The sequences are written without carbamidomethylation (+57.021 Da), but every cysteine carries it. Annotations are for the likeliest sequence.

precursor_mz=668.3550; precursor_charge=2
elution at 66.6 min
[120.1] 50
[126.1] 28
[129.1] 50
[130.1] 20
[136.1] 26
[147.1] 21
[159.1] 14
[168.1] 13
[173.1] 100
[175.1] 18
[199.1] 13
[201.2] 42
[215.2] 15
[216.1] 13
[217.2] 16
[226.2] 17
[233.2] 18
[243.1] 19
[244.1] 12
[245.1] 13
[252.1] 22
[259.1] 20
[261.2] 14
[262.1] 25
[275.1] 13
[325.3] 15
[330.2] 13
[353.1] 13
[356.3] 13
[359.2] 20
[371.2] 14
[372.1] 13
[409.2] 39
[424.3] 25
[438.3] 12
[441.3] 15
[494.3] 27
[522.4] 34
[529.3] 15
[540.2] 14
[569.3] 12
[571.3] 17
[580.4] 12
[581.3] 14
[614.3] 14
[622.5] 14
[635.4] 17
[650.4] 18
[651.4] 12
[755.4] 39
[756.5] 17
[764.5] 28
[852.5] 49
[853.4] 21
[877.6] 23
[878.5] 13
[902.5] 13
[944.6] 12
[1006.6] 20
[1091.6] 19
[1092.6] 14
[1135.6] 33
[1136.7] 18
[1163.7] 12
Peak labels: 120.1: immonium F, 129.1: y1-H2O, 147.1: y1, 173.1: a2, 201.2: b2, 245.1: y2-NH3, 262.1: y2, 330.2: b3, 409.2: y3, 522.4: y4, 635.4: y5, 764.5: y6, 877.6: y7, 878.5: y7 iso1, 1006.6: y8, 1135.6: y9, 1136.7: y9 iso1
Suggested sequence: SLEEIELIFDK - 99%
Elemental formula: C61H98N12O21; Calculated monoisotopic mass: 1334.6969 Da; Cleavages seen: 9 of 10; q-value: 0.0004; Precursor neutral mass: 1334.695 Da; Residues whose order the peaks leave open: S1-L2

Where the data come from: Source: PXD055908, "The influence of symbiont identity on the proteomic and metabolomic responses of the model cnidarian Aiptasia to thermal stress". The sample analysed here came from Exaiptasia diaphana. Host fraction separated from symbionts by centrifugation, freeze-dried; proteins from metabolite-extraction pellet by filter-aided prep (SDC, reduction, alkylation, trypsin), C18 desalting; nanoLC C18 gradient, Orbitrap Fusion Lumos DDA top-20 HCD, ion-trap MS2. Recorded for this sample: material: host tissue fraction (symbionts removed). Proteins were cut into peptides with trypsin. The peptide ions were fragmented by HCD; the mass spectrometer was Orbitrap Fusion Lumos. Fragment tolerance: 0.5 m/z.